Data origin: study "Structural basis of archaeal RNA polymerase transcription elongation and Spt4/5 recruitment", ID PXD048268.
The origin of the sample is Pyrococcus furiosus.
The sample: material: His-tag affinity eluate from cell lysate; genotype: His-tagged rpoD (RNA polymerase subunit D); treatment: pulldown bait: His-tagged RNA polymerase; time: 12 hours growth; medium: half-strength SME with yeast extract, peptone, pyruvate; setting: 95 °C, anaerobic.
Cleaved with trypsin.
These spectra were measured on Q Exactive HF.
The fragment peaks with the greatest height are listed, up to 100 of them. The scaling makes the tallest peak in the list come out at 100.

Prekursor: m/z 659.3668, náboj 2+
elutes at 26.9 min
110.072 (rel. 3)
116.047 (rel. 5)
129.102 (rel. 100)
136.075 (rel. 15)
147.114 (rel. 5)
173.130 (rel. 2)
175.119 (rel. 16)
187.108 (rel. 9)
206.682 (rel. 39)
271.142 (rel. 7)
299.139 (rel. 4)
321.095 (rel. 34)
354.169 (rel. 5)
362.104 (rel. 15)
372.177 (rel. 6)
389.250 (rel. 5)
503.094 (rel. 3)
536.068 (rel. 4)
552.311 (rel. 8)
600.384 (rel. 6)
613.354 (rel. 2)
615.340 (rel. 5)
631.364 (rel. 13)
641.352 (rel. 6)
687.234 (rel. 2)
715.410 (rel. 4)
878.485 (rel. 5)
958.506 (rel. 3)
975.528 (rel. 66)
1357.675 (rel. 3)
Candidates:
#1 DVKPYDNVVIR (prob. 90%)
Modifications: none | Theoretical neutral mass: 1316.7089 Da | Precursor mass error: +7.7 ppm | Intensity explained: 31% | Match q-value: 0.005 | Source protein: tRNA(Ile2) 2-agmatinylcytidine synthetase TiaS (tiaS, A0A5C0XU96) | Protein's organism: Pyrococcus furiosus | Observed mass: 1316.719 Da | Order taken from the database: D1-V2, P4-Y5, N7-I10
Marked peaks: 136.08 = imm. Y | 175.12 = y1 | 187.11 = a2 | 552.31 = y9++ | 600.38 = y5 | 715.41 = y6 | 958.51 = y8-NH3 | 975.53 = y8